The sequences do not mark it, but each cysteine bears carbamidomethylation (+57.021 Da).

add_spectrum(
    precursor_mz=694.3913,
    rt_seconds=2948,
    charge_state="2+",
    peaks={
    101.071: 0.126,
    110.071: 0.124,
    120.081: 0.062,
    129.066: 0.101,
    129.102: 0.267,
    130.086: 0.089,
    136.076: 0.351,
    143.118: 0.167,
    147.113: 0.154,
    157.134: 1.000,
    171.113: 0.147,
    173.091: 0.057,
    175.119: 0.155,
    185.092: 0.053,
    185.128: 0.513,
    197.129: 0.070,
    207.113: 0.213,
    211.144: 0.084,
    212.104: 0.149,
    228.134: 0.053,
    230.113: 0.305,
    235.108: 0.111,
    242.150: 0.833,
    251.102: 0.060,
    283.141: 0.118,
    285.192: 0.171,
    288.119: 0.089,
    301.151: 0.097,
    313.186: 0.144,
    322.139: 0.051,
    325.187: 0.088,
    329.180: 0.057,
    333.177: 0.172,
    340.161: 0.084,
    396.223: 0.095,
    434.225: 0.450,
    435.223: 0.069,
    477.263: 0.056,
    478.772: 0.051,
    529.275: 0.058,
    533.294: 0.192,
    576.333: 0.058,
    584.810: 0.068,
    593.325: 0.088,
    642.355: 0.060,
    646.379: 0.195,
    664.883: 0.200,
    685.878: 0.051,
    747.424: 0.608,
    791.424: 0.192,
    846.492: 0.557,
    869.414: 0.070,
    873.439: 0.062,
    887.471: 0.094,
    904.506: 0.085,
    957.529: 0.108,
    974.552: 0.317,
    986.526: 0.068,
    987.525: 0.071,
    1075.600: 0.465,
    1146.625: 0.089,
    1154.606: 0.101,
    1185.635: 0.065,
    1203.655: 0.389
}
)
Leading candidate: ALGATQVTLVTGEK, high, 99%
Modified residues: none
Precursor error: -2.7 ppm
Intensity explained: 74%
Bond coverage: 11 of 13
From protein: Iron ABC transporter (MXAN_6081, Q1CZF7)
Location: 167-180
Protein's organism: Myxococcus xanthus
Residues whose order the peaks leave open: A1-L2, G12-E13
Peak assignments: {"147.113": "y1", "333.177": "y3", "434.225": "y4", "533.294": "y5", "646.379": "y6", "747.424": "y7", "846.492": "y8", "974.552": "y9", "1075.600": "y10", "1203.655": "y12", "185.128": "b2", "242.150": "b3", "313.186": "b4", "129.102": "y1-H2O", "130.086": "y1-NH3", "957.529": "y9-NH3", "478.772": "y9-H2O^2+", "593.325": "y12-H2O^2+", "396.223": "b5-H2O", "157.134": "a2", "285.192": "a4", "685.878": "parent-NH3^2+", "129.066": "int(GA)", "143.118": "int(LG-CO)", "171.113": "int(LG)", "173.091": "int(AT)", "212.104": "int(TQ-H2O)", "228.134": "int(QV)", "230.113": "int(TQ)", "283.141": "int(ATQ-H2O)", "288.119": "int(TGE)", "301.151": "int(ATQ)", "329.180": "int(TQV)", "101.071": "Q immonium"}
Likely co-fragmented peptide: AYSYLSQVGSSVK/2 at m/z 694.86, with b2 235.108, b3 322.139, y6 576.333, y8 791.424, y9 904.506, y11 1154.606

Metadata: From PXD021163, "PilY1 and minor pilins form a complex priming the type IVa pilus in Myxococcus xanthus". The specimen is from Myxococcus xanthus DK 1622. Sample details: strain: DK1622 derivative. The sample was digested using trypsin. Tandem mass spectra were obtained on Q Exactive.